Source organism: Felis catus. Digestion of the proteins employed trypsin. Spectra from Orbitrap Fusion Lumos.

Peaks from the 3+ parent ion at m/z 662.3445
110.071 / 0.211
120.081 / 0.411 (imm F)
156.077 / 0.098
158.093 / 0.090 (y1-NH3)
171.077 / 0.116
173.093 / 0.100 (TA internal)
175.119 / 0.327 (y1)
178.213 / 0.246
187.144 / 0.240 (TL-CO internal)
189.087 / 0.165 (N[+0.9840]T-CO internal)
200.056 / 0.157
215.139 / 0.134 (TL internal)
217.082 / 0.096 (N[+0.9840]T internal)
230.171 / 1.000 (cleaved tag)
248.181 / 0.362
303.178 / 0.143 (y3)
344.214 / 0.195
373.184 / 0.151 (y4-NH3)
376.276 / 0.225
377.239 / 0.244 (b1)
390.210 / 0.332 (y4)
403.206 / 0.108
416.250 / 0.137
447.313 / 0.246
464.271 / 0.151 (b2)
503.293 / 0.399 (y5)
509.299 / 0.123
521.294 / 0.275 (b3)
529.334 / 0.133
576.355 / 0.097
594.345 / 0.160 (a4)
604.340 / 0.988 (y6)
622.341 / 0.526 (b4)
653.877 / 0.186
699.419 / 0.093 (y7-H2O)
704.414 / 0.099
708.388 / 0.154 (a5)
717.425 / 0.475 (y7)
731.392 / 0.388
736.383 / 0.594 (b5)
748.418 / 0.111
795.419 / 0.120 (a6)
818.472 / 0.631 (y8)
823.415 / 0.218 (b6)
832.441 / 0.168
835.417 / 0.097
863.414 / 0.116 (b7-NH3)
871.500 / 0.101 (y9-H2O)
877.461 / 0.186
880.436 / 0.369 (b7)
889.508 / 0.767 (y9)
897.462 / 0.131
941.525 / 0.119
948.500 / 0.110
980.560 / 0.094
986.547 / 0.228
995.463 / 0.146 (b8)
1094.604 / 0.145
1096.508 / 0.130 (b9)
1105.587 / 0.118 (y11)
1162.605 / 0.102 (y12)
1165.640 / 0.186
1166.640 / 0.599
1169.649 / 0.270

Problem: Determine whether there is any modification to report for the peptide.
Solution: Affirmative: a TMT 6/10/11-plex tag on the N-terminus and deamidation on N8.

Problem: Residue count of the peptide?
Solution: 18 residues.

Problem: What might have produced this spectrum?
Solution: [+229.1629]-FSGTNSGN[+0.9840]TATLTISGAR
How sure: 98%
Runners-up: -

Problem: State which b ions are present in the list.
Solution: b1, b2, b3, b4, b5, b6, b7, b8 and b9.

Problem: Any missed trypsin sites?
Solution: No.

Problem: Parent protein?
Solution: Ig-like domain-containing protein (A0ABI7YV44), residues 80 to 97; the same sequence is also encoded elsewhere (other genes: 6).